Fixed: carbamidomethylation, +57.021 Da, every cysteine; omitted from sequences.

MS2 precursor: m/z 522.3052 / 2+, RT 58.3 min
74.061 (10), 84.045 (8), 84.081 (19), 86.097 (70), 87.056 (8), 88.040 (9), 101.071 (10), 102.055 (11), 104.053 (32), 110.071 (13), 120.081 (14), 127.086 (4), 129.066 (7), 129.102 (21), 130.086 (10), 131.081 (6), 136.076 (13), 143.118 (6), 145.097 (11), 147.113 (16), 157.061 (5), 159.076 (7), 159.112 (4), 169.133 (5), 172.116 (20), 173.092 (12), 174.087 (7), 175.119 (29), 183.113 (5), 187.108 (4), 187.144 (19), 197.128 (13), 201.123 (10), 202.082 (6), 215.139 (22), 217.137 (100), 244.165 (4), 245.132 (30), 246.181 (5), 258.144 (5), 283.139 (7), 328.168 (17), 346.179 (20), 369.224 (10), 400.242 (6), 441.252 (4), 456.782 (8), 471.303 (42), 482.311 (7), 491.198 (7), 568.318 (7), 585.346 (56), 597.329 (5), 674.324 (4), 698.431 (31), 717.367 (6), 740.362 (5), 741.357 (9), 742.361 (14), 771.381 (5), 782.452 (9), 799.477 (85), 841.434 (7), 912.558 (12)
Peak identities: y1 +R (175.119), y4 +PAK (471.303), y5 +N (585.346), y6 +I (698.431), y7 +T (799.477), y7++ (400.242), y8 +L (912.558), y8++ (456.782), b2 +ML (245.132), b3 +T (346.179), y5-NH3 (568.318), y7-NH3 (782.452), b3-H2O (328.168), b4-H2O (441.252), a2 (217.137), LT-CO internal (187.144), LT-H2O internal (197.128), LT internal (215.139), NPA internal (283.139), T immonium (74.061), K-NH3 immonium (84.081), L/I immonium (86.097), N immonium (87.056), M immonium (104.053)
ID: MLTINPAKR
Estimated probability: 99%
Competing matches: none close
Elemental formula: C45H82N14O12S
Share of listed intensity explained: 66%
Bonds covered: 6 of 8
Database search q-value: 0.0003
Order taken from the database: P6-K8

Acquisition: The sample material stems from Mus musculus. Conditions of this sample: material: whole brain lysate immunoprecipitate; treatment: anti-Gαo IP, GTPγS; dose: 100 µM nucleotide; extract: gel plug in-gel tryptic digest. The digesting enzyme was trypsin. Instrument for these spectra: Q Exactive Plus.